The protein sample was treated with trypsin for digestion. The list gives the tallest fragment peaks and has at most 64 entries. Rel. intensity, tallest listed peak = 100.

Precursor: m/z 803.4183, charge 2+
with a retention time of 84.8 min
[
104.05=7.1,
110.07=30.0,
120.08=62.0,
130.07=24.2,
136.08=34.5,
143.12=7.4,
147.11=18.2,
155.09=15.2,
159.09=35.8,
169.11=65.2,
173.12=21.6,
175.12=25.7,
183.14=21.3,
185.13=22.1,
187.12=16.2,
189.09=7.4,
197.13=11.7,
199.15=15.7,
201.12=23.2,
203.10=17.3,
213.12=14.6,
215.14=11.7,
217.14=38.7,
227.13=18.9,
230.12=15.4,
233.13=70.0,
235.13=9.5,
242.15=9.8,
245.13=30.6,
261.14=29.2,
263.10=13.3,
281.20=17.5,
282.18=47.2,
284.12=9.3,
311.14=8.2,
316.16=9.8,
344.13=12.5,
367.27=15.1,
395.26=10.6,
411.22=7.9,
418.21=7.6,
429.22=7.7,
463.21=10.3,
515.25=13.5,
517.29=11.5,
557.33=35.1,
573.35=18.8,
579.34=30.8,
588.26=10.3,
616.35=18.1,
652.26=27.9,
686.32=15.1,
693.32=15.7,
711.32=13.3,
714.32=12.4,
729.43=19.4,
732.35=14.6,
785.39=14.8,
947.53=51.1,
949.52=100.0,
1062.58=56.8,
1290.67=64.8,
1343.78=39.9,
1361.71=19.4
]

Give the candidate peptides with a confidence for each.
MLAPMDFAIVVGWR
Confidence: 99%
Next best: none close

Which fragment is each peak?
imm(M) 104.05, imm(F) 120.08, y1+ 175.12, a2+ 217.14, b2+ 245.13, int LAP 282.18, b3+ 316.16, int PMD 344.13, y3+ 418.21, y4+ 517.29, y5+ 616.35, y6+ 729.43, y9+ 1062.58, y11+ 1290.67, y12+ 1361.71

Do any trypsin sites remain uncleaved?
It has none.

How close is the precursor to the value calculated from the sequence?
Theory gives m/z 803.4176; the error is then +0.8 ppm.